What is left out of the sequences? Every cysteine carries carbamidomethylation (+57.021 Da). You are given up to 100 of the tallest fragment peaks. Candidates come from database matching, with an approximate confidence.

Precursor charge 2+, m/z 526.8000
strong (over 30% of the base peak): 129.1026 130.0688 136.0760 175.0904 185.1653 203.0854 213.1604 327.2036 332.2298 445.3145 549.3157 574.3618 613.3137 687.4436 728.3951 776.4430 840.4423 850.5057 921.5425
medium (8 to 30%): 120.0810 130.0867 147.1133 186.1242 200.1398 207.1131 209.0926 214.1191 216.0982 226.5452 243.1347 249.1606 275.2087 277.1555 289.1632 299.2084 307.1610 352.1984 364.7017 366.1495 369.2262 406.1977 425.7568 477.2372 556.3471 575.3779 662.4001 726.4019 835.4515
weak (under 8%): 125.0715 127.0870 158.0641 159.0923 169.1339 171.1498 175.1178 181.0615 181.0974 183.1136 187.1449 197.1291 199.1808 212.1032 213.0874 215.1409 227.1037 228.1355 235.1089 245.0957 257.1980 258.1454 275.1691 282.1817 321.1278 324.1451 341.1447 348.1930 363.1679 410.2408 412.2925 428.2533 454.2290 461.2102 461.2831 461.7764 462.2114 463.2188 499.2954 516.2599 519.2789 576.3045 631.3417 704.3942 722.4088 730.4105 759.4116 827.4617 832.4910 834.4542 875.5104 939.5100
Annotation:
175.1178  y1
369.2262  y3
516.2599  y4
613.3137  y5
307.1610  y5++
726.4019  y6
840.4423  y7
939.5100  y8
213.1604  b2
327.2036  b3
352.1984  y3-NH3
549.3157  y5-CH4SO
662.4001  y6-CH4SO
776.4430  y7-CH4SO
875.5104  y8-CH4SO
185.1653  a2
299.2084  a3
Call: IVNIPM(ox)PPR
Match confidence: 99%
Other candidates: none
Chemical formula: C47H81N13O12S
Calculated monoisotopic mass: 1051.5848 Da
Error: +0.6 ppm
Bonds covered: 7 of 8
Species: Fervidobacterium pennivorans
Neutral mass: 1051.585 Da
Residues whose order the peaks leave open: none

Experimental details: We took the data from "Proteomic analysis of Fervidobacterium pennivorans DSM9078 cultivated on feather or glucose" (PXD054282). The sample derives from Fervidobacterium pennivorans DSM 9078. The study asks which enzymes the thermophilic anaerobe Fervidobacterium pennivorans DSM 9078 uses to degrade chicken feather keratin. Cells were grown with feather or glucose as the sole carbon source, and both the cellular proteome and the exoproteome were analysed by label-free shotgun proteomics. Proteins were extracted by bead-beating, briefly run into SDS-PAGE as a single band, alkylated and digested with trypsin. Peptides were analysed on an Orbitrap Exploris 480 in data-dependent mode and quantified by spectral counting. Sample conditions: strain: DSM 9078; genome: CP003260. Digestion of the proteins employed trypsin. Acquisition was done on Orbitrap Exploris 480.